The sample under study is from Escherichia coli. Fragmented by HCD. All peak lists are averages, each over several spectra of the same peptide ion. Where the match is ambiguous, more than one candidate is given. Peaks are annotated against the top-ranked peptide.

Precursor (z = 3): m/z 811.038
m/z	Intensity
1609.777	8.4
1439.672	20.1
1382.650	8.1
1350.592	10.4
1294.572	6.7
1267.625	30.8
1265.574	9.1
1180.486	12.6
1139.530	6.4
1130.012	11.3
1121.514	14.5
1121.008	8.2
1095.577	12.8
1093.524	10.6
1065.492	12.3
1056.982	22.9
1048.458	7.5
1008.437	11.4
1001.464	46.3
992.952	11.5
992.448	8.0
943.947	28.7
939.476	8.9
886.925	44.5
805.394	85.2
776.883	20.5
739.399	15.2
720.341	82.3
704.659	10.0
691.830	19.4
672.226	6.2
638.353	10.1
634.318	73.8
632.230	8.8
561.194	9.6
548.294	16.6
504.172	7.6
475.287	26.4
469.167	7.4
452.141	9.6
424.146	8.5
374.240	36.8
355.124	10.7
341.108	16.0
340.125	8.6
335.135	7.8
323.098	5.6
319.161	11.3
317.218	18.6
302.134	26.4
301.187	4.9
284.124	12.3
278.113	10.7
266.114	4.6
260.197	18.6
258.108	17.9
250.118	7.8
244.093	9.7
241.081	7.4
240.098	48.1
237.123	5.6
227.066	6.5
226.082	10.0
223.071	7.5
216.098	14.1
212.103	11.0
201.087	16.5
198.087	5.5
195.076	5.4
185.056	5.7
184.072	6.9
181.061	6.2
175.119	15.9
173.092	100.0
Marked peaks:
y_2 +LK: 260.197
y_3 +G: 317.218
y_4 +G: 374.240
y_5 +T: 475.287
y_6 +Y: 638.353
y_7 +T: 739.399
y_9 +AE: 939.476
y_10 +R: 1095.577
y_10^2: 548.294
y_12 +GD: 1267.625
y_12^2: 634.318
y_13 +N[Deamidated]: 1382.650
y_13^2: 691.830
y_14 +G: 1439.672
y_14^2: 720.341
y_15^2 +I: 776.883
y_16 +G: 1609.777
y_16^2: 805.394
y_17^2 +Y: 886.925
y_18^2 +N: 943.947
y_19^2 +N[Deamidated]: 1001.464
y_20^2 +Q: 1065.492
y_21^2 +E: 1130.012
b_2 +TA: 173.092
b_3 +E: 302.134
y_19-17^2: 992.952
y_20-17^2: 1056.982
y_21-18^2: 1121.008
b_3-18: 284.124
internal TGG-18: 198.087
internal AE: 201.087
internal TGG: 216.098
internal EQ-18: 240.098
internal QN[Deamidated]: 244.093
internal NY-28: 250.118
internal EQ: 258.108
internal NY: 278.113
internal NYG: 335.135
y_21-18^2+i: 1121.514
Candidate peptides:
#1 TAEQN[Deamidated]NYGIGN[Deamidated]GDRAETYTGGLK | 90%
#2 TAEQNN[Deamidated]YGIGN[Deamidated]GDRAETYTGGLK | 10%
The fragments leave the site open.
Mods: deamidation on N5 and deamidation on N11 | Calculated mass: 2430.0935 Da | Bonds covered: 18 of 22